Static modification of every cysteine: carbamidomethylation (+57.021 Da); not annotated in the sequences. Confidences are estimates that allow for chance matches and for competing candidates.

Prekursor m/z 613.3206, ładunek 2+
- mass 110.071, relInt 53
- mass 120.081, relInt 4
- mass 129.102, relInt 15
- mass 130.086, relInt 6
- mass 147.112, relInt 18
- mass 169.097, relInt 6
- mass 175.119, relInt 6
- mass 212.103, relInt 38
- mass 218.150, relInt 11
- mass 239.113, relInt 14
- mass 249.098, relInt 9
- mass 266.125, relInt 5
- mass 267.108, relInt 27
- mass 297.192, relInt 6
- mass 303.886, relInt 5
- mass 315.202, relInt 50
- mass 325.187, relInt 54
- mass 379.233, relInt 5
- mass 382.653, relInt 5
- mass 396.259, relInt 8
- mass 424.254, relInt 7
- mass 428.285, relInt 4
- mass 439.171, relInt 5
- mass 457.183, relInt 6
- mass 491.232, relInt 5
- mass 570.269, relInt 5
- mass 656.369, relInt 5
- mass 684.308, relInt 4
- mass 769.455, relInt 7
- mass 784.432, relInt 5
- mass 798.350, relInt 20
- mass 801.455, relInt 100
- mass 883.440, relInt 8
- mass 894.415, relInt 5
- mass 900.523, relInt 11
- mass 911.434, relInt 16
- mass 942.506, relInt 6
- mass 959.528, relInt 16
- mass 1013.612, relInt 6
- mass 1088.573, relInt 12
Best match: HEW(kyn)LNNLPAK, 0.90
Mass error: +1.2 ppm; Intensity explained: 65%; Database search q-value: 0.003; Protein's organism: Homo sapiens
Peak annotations:
mz,ion
147.112,y1
218.150,y2
315.202,y3
428.285,y4
656.369,y6
769.455,y7
959.528,y8
1088.573,y9
267.108,b2
457.183,b3
570.269,b4
684.308,b5
798.350,b6
911.434,b7
129.102,y1-H2O
130.086,y1-NH3
297.192,y3-H2O
942.506,y8-NH3
249.098,b2-H2O
439.171,b3-H2O
894.415,b7-NH3
239.113,a2
883.440,a7
169.097,int PA
325.187,int NLP
110.071,imm H

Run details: Species: Homo sapiens. Sample conditions: material: right atrium biopsy; clinical group: mitral valve regurgitation; fraction: 7. Protein cleavage by trypsin. Spectra were acquired by HCD fragmentation; the instrument was Q Exactive.